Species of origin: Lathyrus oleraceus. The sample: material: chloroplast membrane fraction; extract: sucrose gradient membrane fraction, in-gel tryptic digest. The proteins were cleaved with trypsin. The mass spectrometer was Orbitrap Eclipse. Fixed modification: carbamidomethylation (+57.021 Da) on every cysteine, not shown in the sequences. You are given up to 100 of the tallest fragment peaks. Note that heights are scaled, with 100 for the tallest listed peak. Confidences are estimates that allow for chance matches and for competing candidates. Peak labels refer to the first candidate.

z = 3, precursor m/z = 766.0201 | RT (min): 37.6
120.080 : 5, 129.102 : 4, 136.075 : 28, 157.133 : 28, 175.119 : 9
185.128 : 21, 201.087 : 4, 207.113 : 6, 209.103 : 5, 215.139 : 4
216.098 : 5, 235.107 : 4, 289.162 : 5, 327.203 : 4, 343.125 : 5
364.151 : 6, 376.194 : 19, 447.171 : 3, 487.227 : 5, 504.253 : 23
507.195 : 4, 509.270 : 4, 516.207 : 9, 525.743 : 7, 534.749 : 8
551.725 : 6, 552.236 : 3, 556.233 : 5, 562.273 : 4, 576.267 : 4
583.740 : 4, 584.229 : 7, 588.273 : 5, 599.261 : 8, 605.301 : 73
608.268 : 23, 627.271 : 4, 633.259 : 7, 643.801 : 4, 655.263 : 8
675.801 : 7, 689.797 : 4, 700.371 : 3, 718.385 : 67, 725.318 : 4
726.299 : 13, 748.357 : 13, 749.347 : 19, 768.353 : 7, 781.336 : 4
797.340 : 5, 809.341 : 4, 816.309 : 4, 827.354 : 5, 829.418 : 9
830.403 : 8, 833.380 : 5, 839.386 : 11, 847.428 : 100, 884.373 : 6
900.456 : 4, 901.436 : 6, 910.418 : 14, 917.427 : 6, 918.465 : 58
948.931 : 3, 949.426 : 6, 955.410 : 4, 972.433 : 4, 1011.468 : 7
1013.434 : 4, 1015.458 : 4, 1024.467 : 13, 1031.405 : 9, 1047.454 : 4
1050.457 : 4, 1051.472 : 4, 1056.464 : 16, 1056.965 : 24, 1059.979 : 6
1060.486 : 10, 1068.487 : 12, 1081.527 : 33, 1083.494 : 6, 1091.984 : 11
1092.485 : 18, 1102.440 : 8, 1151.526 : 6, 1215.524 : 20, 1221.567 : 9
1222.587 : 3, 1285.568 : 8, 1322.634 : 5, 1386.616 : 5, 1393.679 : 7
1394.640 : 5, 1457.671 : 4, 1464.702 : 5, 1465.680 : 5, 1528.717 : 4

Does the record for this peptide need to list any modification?
The answer is yes: oxidation on M12.

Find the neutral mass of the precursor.
It comes to 2295.038 Da, via (m/z − 1.00728) × 3.

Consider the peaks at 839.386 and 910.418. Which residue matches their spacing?
The residue matching the gap of 71.032 is alanine (A), residue mass 71.037.

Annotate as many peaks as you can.
y(1)+ +R	175.119
y(2)+ +N	289.162
y(3)+ +S	376.194
y(4)+ +Q	504.253
y(5)+ +T	605.301
y(6)+ +L	718.385
y(7)+ +E	847.428
y(8)+ +A	918.465
y(9)+ +Y	1081.527
y(13)+	1457.671
y(14)+ +A	1528.717
y(15)++ +H	833.380
y(19)++	1056.464
y(20)++ +A	1091.984
b(2)+ +IA	185.128
b(7)+	768.353
b(8)+ +A	839.386
b(9)+ +A	910.418
b(10)+ +T	1011.468
b(11)+ +G	1068.487
b(11)++	534.749
b(12)+ +M[+15.9949]	1215.524
b(12)++	608.268
b(13)++ +Y	689.797
b(14)++ +A	725.318
y(4)-NH3+	487.227
y(5)-NH3+	588.273
y(6)-H2O+	700.371
y(7)-H2O+	829.418
y(7)-NH3+	830.403
y(8)-H2O+	900.456
y(8)-NH3+	901.436
y(12)-CH4SO+	1322.634
y(13)-CH4SO+	1393.679
y(14)-CH4SO+	1464.702
y(19)-CH4SO++	1024.467
y(19)-H2O++	1047.454
y(20)-CH4SO++	1059.979
b(11)-NH3+	1051.472
b(11)-H2O++	525.743
b(12)-CH4SO+	1151.526
b(12)-H2O++	599.261
a(2)+	157.133
int(AE)	201.087
int(YA-CO)	207.113
int(AH)	209.103
int(LT)	215.139
int(SQ)	216.098
int(YA)	235.107
int(YAE)	364.151
imm. Y	136.075
y(19)++ 13C	1056.965
y(20)-CH4SO++ 13C	1060.486
y(20)++ 13C	1092.485

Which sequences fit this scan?
IASQCAHAATGM[+15.9949]YAELTQSNR
Confidence: 99%

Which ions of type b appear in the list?
b2, b7, b8, b9, b10, b11, b12, b13 and b14.

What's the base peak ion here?
m/z 847.428 is due to y(7)+, that is, the last 7 residues (ELTQSNR), charge 1+.